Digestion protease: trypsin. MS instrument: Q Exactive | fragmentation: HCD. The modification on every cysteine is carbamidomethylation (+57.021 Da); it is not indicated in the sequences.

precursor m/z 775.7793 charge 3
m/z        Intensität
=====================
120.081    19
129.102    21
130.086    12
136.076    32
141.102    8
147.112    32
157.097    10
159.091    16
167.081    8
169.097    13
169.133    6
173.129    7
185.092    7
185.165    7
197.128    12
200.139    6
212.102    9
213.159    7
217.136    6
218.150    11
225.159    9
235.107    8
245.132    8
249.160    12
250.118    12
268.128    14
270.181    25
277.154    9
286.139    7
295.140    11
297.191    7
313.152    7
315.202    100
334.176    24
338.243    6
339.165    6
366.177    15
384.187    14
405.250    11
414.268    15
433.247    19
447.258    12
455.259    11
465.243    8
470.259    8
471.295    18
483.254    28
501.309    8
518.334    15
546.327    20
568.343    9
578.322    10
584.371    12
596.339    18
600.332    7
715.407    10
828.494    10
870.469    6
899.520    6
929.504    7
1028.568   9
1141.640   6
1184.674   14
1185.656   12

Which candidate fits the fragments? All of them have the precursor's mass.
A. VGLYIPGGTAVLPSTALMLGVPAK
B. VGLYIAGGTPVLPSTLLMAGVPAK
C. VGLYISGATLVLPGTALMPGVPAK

Pick A, VGLYIPGGTAVLPSTALMLGVPAK.

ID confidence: almost certain, 99%
Ions assigned:
m/z 147.11: y1 +K
m/z 218.15: y2 +A
m/z 315.20: y3 +P
m/z 414.27: y4 +V
m/z 471.30: y5 +G
m/z 584.37: y6 +L
m/z 715.41: y7 +M
m/z 828.49: y8 +L
m/z 899.52: y9 +A
m/z 1184.67: y12 +PST
m/z 157.10: b2 +VG
m/z 270.18: b3 +L
m/z 433.25: b4 +Y
m/z 546.33: b5 +I
m/z 929.50: b10
m/z 1028.57: b11 +V
m/z 1141.64: b12 +L
m/z 130.09: y1-17
m/z 200.14: y2-18
m/z 297.19: y3-18
m/z 129.10: a2
m/z 405.25: a4
m/z 518.33: a5
m/z 141.10: int(PA-28)
m/z 167.08: int(PS-18)
m/z 169.10: int(PA)
m/z 169.13: int(VP-28)
m/z 185.09: int(PS)
m/z 185.17: int(VL-28)
m/z 197.13: int(VP)
m/z 212.10: int(PGG)
m/z 213.16: int(VL)
m/z 217.14: int(LM-28)
m/z 245.13: int(LM)
m/z 249.16: int(LY-28)
m/z 268.13: int(PST-18)
m/z 277.15: int(LY)
m/z 286.14: int(PST)
m/z 313.15: int(PGGT)
m/z 334.18: int(GLY)
m/z 384.19: int(PGGTA)
m/z 447.26: int(GLYI)
m/z 470.26: int(PSTAL)
m/z 483.25: int(PGGTAV)
m/z 136.08: Imm-Y